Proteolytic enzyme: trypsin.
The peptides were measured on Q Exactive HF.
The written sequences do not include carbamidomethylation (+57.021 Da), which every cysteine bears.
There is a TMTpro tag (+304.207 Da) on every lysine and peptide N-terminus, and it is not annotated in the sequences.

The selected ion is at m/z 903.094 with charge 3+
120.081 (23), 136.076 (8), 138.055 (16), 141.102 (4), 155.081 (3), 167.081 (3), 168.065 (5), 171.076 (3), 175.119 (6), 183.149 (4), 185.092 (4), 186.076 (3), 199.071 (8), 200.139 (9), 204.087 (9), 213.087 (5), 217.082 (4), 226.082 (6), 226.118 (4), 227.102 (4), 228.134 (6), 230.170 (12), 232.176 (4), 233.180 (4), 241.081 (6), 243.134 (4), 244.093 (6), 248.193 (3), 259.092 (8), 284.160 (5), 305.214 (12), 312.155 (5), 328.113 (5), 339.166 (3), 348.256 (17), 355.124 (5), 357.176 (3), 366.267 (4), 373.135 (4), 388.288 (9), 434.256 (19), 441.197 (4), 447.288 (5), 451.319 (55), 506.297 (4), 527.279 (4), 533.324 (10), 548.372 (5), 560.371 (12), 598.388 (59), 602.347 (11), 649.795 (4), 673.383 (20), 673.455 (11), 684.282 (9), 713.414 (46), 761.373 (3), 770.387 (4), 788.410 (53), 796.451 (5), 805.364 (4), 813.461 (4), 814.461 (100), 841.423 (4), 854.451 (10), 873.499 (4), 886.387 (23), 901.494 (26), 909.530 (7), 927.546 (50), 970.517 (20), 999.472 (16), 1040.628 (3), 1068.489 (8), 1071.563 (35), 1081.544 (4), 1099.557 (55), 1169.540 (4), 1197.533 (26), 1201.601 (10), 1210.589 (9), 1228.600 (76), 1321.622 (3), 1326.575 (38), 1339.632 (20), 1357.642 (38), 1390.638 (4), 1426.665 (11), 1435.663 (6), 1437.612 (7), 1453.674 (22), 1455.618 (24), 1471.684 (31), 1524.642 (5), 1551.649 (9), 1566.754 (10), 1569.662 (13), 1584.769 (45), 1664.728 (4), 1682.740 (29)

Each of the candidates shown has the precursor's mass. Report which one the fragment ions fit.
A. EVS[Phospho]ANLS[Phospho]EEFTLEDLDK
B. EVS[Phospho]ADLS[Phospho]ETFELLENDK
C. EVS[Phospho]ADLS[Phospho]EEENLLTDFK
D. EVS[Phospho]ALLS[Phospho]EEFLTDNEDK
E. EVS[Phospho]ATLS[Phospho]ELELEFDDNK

Which one? C, EVS[Phospho]ADLS[Phospho]EEENLLTDFK. Number of matched b and y ions: 3 for A, 5 for B, 10 for C, 5 for D and 3 for E.

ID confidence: 99%
Assigned peaks:
451.319  y1
598.388  y2
713.414  y3
814.461  y4
927.546  y5
1040.628  y6
434.256  b1
533.324  b2
886.387  b5
999.472  b6
796.451  y4-H2O
909.530  y5-H2O
602.347  b3-H3PO4
673.383  b4-H3PO4
788.410  b5-H3PO4
901.494  b6-H3PO4
1068.489  b7-H3PO4
1197.533  b8-H3PO4
1326.575  b9-H3PO4
1455.618  b10-H3PO4
1569.662  b11-H3PO4
1682.740  b12-H3PO4
199.071  int(TD-H2O)
200.139  int(NL-CO)
217.082  int(TD)
226.082  int(EN-H2O)
228.134  int(NL)
241.081  int(EE-H2O)
244.093  int(EN)
259.092  int(EE)
339.166  int(ENL-H2O)
355.124  int(EEN-H2O)
357.176  int(ENL)
373.135  int(EEN)
120.081  Imm-F
305.214  cleaved tag